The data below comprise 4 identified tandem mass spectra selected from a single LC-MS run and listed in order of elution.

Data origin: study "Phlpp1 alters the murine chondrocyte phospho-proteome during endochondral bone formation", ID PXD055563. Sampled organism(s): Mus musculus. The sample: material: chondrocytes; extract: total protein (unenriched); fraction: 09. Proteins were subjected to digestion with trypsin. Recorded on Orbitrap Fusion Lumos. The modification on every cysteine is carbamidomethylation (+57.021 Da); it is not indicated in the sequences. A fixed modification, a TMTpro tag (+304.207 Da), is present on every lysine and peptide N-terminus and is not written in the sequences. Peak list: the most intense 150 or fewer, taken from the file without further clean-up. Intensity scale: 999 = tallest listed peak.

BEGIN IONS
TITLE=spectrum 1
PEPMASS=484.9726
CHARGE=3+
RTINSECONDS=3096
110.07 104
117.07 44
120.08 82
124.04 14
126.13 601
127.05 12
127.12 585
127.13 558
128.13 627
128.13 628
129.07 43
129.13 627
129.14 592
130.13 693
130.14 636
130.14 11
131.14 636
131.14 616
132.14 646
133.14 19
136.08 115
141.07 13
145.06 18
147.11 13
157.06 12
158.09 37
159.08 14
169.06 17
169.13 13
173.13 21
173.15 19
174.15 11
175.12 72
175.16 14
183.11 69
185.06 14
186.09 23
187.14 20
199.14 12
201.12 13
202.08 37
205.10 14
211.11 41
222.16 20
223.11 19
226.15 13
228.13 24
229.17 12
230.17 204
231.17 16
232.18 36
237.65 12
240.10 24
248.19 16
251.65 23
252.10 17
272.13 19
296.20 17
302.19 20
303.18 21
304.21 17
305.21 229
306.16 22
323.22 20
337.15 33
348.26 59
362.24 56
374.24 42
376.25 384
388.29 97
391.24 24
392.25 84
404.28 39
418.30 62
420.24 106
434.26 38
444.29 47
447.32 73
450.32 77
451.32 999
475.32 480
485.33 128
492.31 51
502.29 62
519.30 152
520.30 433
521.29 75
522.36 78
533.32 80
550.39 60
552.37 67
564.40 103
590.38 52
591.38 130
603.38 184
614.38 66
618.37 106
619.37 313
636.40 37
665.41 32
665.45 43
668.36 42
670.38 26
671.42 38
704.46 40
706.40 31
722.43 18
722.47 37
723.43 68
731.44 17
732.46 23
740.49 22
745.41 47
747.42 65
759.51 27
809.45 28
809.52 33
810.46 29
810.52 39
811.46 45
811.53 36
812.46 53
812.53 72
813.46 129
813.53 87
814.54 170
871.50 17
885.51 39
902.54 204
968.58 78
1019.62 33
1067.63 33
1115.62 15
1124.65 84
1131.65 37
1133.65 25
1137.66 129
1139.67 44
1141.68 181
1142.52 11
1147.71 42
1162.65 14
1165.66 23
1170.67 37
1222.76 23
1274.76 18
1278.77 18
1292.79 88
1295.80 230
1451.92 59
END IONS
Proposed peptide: AVQQGTIK
Posterior probability: 99%
Modifications: only the fixed ones
Formula: C52[13C]14H115N13[15N]4O18
Precursor mass error: +0.2 ppm
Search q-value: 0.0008
What each peak is: 126.13 -> reporter ion, 127.12 -> reporter ion, 127.13 -> reporter ion, 128.13 -> reporter ion, 128.13 -> reporter ion, 129.13 -> reporter ion, 129.14 -> reporter ion, 130.13 -> reporter ion, 130.14 -> reporter ion, 130.14 -> reporter ion, 131.14 -> reporter ion, 131.14 -> reporter ion, 132.14 -> reporter ion, 133.14 -> reporter ion, 305.21 -> tag ion, 348.26 -> a1, 376.25 -> b1, 447.32 -> a2, 451.32 -> y1, 475.32 -> b2, 564.40 -> y2, 603.38 -> b3, 665.45 -> y3, 704.46 -> y4-18, 722.47 -> y4, 731.44 -> b4, 871.50 -> b6-18

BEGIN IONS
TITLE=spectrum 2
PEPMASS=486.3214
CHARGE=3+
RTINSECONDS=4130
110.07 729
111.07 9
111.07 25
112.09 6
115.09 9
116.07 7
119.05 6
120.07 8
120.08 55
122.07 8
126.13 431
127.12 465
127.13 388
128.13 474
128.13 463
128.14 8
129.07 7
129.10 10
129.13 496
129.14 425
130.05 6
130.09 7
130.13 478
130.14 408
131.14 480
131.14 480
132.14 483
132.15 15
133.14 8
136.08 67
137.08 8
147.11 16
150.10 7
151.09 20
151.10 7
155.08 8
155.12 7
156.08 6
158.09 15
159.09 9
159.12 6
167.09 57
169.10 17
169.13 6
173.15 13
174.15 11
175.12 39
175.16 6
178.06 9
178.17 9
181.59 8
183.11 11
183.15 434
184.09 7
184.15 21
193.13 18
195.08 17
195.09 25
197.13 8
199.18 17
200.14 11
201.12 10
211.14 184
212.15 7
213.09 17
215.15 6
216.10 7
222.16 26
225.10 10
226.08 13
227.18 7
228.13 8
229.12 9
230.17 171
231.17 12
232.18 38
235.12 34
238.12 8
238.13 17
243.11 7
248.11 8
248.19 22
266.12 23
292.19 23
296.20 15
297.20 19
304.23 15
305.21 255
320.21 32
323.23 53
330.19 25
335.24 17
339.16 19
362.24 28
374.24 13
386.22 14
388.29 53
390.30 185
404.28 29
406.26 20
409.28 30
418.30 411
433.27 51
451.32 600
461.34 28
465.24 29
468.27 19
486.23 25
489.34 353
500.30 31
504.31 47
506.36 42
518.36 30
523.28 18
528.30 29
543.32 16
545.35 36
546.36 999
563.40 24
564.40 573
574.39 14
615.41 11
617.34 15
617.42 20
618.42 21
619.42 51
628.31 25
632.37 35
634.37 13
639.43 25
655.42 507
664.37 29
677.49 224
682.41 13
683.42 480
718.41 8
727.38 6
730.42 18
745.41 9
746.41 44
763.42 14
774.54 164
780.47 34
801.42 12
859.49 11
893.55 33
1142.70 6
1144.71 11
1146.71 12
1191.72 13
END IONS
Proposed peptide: LAGHPLLK
Posterior probability: 99%
Modifications: only the fixed ones
Formula: C56[13C]14H119N13[15N]4O15
Precursor mass error: +0.1 ppm
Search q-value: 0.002
What each peak is: 110.07 -> imm. H, 111.07 -> imm. H M+1, 126.13 -> reporter ion, 127.12 -> reporter ion, 127.13 -> reporter ion, 128.13 -> reporter ion, 128.13 -> reporter ion, 128.14 -> reporter ion, 129.07 -> int. AG, 129.13 -> reporter ion, 129.14 -> reporter ion, 130.13 -> reporter ion, 130.14 -> reporter ion, 131.14 -> reporter ion, 131.14 -> reporter ion, 132.14 -> reporter ion, 132.15 -> reporter ion, 133.14 -> reporter ion, 167.09 -> int. GH-28, 183.15 -> int. PL-28, 184.15 -> int. PL-28 M+1, 195.09 -> int. GH, 199.18 -> int. LL-28, 211.14 -> int. PL, 212.15 -> int. PL M+1, 227.18 -> int. LL, 235.12 -> int. HP, 266.12 -> int. AGH, 305.21 -> tag ion, 390.30 -> a1, 418.30 -> b1, 451.32 -> y1, 461.34 -> a2, 489.34 -> b2, 518.36 -> a3, 546.36 -> b3, 564.40 -> y2, 655.42 -> a4, 677.49 -> y3, 683.42 -> b4, 774.54 -> y4, 780.47 -> b5, 893.55 -> b6

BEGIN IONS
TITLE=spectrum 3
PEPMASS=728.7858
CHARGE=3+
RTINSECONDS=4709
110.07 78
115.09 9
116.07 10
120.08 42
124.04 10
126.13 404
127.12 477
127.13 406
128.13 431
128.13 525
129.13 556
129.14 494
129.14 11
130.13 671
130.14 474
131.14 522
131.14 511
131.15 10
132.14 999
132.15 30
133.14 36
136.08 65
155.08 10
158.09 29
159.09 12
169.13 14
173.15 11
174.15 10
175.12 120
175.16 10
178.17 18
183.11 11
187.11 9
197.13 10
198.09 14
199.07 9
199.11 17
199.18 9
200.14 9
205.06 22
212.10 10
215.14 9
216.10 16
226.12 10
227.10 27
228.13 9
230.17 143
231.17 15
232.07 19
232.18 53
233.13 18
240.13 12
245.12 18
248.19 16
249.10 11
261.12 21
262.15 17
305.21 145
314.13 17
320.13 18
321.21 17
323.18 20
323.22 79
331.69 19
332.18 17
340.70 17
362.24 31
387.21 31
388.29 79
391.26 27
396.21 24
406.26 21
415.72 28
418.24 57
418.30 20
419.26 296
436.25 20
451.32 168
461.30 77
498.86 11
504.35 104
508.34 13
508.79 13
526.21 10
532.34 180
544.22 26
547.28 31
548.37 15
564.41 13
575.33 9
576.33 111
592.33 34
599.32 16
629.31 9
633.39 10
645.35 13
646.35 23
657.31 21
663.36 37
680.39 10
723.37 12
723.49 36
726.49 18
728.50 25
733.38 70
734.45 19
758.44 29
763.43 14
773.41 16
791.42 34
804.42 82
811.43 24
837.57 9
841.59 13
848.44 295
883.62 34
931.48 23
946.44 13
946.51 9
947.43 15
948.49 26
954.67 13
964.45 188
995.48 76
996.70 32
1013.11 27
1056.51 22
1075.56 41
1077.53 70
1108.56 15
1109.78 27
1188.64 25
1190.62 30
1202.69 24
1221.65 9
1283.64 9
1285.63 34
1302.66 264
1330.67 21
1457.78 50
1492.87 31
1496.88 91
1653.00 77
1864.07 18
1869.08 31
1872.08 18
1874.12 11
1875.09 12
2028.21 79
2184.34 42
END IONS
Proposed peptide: NIPESTEILKK
Posterior probability: 99%
Modifications: only the fixed ones
Formula: C80[13C]21H173N17[15N]6O28
Precursor mass error: +0.4 ppm
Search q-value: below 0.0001
What each peak is: 126.13 -> reporter ion, 127.12 -> reporter ion, 127.13 -> reporter ion, 128.13 -> reporter ion, 128.13 -> reporter ion, 129.13 -> reporter ion, 129.14 -> reporter ion, 129.14 -> reporter ion, 130.13 -> reporter ion, 130.14 -> reporter ion, 131.14 -> reporter ion, 131.14 -> reporter ion, 131.15 -> reporter ion, 132.14 -> reporter ion, 132.15 -> reporter ion, 133.14 -> reporter ion, 305.21 -> tag ion, 314.13 -> int. PES, 391.26 -> a1, 419.26 -> b1, 451.32 -> y1, 498.86 -> y3^2+, 504.35 -> a2, 532.34 -> b2, 544.22 -> int. PESTE, 657.31 -> int. PESTEI, 758.44 -> b4, 883.62 -> y2, 946.51 -> b6, 996.70 -> y3, 1075.56 -> b7, 1109.78 -> y4, 1188.64 -> b8, 1653.00 -> y9, 2184.34 -> prec
Likely co-fragmented peptide: GVDSQGM[Oxidation]LLCASVEGVSR/3 at m/z 729.03, with 175.12 -> y1, 262.15 -> y2, 418.24 -> y4, 461.30 -> b2, 547.28 -> y5, 576.33 -> b3, 646.35 -> y6, 663.36 -> b4, 733.38 -> y7, 791.42 -> b5, 804.42 -> y8, 848.44 -> b6, 964.45 -> y9, 995.48 -> b7, 1077.53 -> y10, 1108.56 -> b8, 1190.62 -> y11, 1221.65 -> b9

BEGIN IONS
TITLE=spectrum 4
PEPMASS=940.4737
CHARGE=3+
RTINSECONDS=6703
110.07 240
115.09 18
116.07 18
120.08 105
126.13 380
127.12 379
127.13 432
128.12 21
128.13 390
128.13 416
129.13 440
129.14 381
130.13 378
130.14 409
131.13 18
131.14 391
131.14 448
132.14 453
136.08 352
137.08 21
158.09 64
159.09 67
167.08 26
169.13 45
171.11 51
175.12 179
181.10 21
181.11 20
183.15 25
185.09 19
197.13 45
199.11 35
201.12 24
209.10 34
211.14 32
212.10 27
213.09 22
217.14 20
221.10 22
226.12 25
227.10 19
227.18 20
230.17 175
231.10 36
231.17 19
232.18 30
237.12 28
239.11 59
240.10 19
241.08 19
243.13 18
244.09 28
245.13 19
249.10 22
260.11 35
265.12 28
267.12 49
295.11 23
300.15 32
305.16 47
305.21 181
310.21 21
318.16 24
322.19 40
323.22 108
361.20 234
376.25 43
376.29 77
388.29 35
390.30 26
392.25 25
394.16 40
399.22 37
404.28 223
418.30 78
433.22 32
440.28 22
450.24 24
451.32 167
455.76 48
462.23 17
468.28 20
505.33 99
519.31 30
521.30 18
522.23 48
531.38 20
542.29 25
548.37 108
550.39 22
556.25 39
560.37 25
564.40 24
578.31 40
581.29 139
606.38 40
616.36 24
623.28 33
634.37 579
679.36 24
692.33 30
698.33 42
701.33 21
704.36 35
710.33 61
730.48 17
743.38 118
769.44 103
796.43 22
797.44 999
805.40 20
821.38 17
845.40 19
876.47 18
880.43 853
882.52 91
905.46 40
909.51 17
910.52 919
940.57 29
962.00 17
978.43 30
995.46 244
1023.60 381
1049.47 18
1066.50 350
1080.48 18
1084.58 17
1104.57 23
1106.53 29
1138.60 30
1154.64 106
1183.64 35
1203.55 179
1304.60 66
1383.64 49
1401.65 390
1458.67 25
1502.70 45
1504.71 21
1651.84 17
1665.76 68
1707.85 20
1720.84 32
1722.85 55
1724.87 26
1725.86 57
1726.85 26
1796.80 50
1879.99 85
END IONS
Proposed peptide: VTEYLIMYTPTHADGLEMQFR
Posterior probability: 99%
Modifications: only the fixed ones
Formula: C121[13C]7H196N28[15N]2O37S2
Precursor mass error: -0.1 ppm
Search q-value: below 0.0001
What each peak is: 110.07 -> imm. H, 120.08 -> imm. F, 126.13 -> reporter ion, 127.12 -> reporter ion, 127.13 -> reporter ion, 128.12 -> reporter ion, 128.13 -> reporter ion, 128.13 -> reporter ion, 129.13 -> reporter ion, 129.14 -> reporter ion, 130.13 -> reporter ion, 130.14 -> reporter ion, 131.13 -> reporter ion, 131.14 -> reporter ion, 131.14 -> reporter ion, 132.14 -> reporter ion, 136.08 -> imm. Y, 137.08 -> imm. Y M+1, 158.09 -> y1-17, 171.11 -> int. GL, 175.12 -> y1, 181.10 -> int. TP-18, 181.11 -> int. HA-28, 199.11 -> int. TP, 209.10 -> int. HA, 213.09 -> int. TE-18, 217.14 -> int. IM-28, 221.10 -> int. TH-18, 227.18 -> int. LI, 231.10 -> int. TE, 237.12 -> int. YT-28, 239.11 -> int. TH, 243.13 -> int. LE, 244.09 -> int. ADG, 245.13 -> int. IM, 260.11 -> int. MQ, 265.12 -> int. YT, 267.12 -> int. MY-28, 295.11 -> int. MY, 300.15 -> int. TPT, 305.16 -> y2-17, 305.21 -> tag ion, 322.19 -> y2, 376.29 -> a1, 394.16 -> int. TEY, 404.28 -> b1, 433.22 -> y3-17, 450.24 -> y3, 505.33 -> b2, 522.23 -> int. PTHAD, 581.29 -> y4, 606.38 -> a3, 616.36 -> b3-18, 634.37 -> b3, 701.33 -> y12^2+, 710.33 -> y5, 769.44 -> a4, 797.44 -> b4, 805.40 -> y6-18, 880.43 -> y7, 882.52 -> a5, 910.52 -> b5, 978.43 -> y8-17, 995.46 -> y8, 1023.60 -> b6, 1049.47 -> y9-17, 1066.50 -> y9, 1154.64 -> b7, 1203.55 -> y10, 1304.60 -> y11, 1383.64 -> y12-18, 1401.65 -> y12, 1502.70 -> y13, 1665.76 -> y14, 1796.80 -> y15